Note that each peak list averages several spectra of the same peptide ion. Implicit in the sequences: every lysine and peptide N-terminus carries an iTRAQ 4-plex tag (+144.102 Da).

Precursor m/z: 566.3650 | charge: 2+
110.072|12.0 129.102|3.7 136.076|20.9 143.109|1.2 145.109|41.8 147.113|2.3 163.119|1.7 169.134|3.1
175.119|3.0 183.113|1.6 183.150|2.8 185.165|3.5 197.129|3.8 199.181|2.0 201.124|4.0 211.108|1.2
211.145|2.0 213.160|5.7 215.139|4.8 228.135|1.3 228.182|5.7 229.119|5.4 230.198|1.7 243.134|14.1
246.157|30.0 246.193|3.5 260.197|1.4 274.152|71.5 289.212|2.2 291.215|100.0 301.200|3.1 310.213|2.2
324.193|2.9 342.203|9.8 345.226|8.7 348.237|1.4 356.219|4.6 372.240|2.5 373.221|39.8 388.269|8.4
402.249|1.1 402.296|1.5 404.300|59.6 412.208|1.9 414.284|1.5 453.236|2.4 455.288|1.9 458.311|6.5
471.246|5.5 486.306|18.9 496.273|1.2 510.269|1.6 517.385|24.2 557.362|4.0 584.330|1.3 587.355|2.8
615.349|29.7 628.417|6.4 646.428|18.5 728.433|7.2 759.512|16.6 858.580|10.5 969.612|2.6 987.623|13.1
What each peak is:
- 291.215: y1
- 404.300: y2
- 517.385: y3
- 646.428: y4
- 759.512: y5
- 858.580: y6
- 274.152: b1
- 373.221: b2
- 486.306: b3
- 615.349: b4
- 728.433: b5
- 628.417: y4-H2O
- 246.157: a1
- 345.226: a2
- 458.311: a3
- 587.355: a4
- 557.362: prec-H2O(2+)
- 185.165: int. VL-CO
- 213.160: int. VL
- 215.139: int. LE-CO
- 243.134: int. LE
- 324.193: int. VLE-H2O
- 342.203: int. VLE
- 356.219: int. LEI
- 455.288: int. VLEI
- 145.109: intact tag
Peptide: EVLEILK
Confidence: 99%
Other possibilities: n/a
Mods: only the fixed ones; Elemental formula: C47[13C]6H94N10[15N]2O14; Calculated monoisotopic mass: 1130.7154 Da; Intensity explained: 80%; Bond coverage: 6 of 6; Order not shown by the fragments: none

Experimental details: The analysed material came from Plasmodium falciparum. Fragmentation type: HCD.